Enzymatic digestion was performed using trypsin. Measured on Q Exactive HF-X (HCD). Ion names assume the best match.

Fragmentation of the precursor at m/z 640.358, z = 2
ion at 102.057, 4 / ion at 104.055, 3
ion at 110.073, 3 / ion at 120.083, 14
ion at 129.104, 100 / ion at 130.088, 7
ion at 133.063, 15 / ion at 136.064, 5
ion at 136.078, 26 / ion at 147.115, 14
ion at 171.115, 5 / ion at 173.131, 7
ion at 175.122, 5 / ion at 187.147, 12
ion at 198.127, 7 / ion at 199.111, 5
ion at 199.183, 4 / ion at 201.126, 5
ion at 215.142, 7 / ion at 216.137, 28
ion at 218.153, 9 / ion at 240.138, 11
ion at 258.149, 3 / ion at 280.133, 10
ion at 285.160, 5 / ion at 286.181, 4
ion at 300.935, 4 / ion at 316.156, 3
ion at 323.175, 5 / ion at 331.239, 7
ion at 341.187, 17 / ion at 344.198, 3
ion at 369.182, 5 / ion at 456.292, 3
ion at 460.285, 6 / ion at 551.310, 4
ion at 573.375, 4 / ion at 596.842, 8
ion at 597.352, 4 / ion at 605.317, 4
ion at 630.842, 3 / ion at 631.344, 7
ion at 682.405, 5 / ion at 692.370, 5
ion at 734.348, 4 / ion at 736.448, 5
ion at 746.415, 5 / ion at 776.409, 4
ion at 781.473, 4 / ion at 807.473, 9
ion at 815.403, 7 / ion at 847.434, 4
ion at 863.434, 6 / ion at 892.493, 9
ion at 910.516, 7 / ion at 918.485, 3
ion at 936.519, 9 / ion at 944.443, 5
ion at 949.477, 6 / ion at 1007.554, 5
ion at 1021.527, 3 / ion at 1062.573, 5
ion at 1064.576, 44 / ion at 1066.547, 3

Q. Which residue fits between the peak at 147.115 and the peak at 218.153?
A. Spacing 71.038 -> alanine (A), residue mass 71.037.

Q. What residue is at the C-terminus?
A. Lysine, symbol K.

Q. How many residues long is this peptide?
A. It has 12 residues.

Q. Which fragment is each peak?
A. y1 at 147.12; y2 at 218.15; y3 at 331.24; y4 at 460.29; y5 at 573.38; y7 at 807.47; y8 at 936.52; y9 at 1007.55; y10 at 1064.58; y11^2+ at 596.84; b2 at 216.14; b4 at 344.20; b9 at 949.48; y1-18 at 129.10; y1-17 at 130.09; y2-17 at 201.13; b2-18 at 198.13; b2-17 at 199.11; Imm-E at 102.06; Imm-Y at 136.08

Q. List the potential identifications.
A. SKGAEAYIELAK
Probability: 0.99

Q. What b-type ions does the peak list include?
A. b2, b4 and b9.

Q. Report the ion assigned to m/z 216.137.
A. The identity of the m/z 216.137 peak is b2: the first 2 residues (SK), charge 1+.